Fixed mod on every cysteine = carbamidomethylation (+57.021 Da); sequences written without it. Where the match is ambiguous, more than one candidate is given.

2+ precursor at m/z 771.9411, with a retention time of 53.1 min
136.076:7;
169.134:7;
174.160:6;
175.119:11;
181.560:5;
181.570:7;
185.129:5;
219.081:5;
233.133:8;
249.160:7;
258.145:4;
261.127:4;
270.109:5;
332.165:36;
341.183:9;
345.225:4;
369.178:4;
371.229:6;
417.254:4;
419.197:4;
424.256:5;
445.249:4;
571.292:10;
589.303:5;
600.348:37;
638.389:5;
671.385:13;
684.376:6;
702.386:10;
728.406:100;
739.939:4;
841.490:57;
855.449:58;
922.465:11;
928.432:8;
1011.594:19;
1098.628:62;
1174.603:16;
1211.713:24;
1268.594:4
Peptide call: IAM[Oxidation]ISK[Acetyl]IGAPASGLR (0.99)
Mods: oxidation on M3 and acetylation on K6; Chemical formula: C67H119N19O20S; Theoretical neutral mass: 1541.8599 Da; Share of listed intensity explained: 71%; Observed mass: 1541.868 Da
Identified fragments:
136.076:7 = none;
169.134:7 = none;
174.160:6 = none;
175.119:11 = y1;
181.560:5 = none;
181.570:7 = none;
185.129:5 = b2;
219.081:5 = internal AM[Oxidation];
233.133:8 = internal M[Oxidation]I-CO;
249.160:7 = none;
258.145:4 = internal SK[Acetyl];
261.127:4 = internal M[Oxidation]I;
270.109:5 = none;
332.165:36 = b3;
341.183:9 = none;
345.225:4 = y3;
369.178:4 = none;
371.229:6 = internal ISK[Acetyl];
417.254:4 = a4;
419.197:4 = internal AM[Oxidation]IS;
424.256:5 = none;
445.249:4 = b4;
571.292:10 = none;
589.303:5 = none;
600.348:37 = y6;
638.389:5 = b6-CH4SO;
671.385:13 = y7;
684.376:6 = b6-H2O;
702.386:10 = b6;
728.406:100 = y8;
739.939:4 = prec-CH4SO(2+);
841.490:57 = y9;
855.449:58 = none;
922.465:11 = none;
928.432:8 = none;
1011.594:19 = y10;
1098.628:62 = y11;
1174.603:16 = none;
1211.713:24 = y12;
1268.594:4 = none

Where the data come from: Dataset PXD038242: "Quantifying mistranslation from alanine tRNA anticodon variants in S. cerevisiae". organism=Saccharomyces cerevisiae. Recorded for this sample: material: cells; medium: medium lacking leucine and uracil. Digest: trypsin. MS instrument: Orbitrap Eclipse | fragmentation: HCD.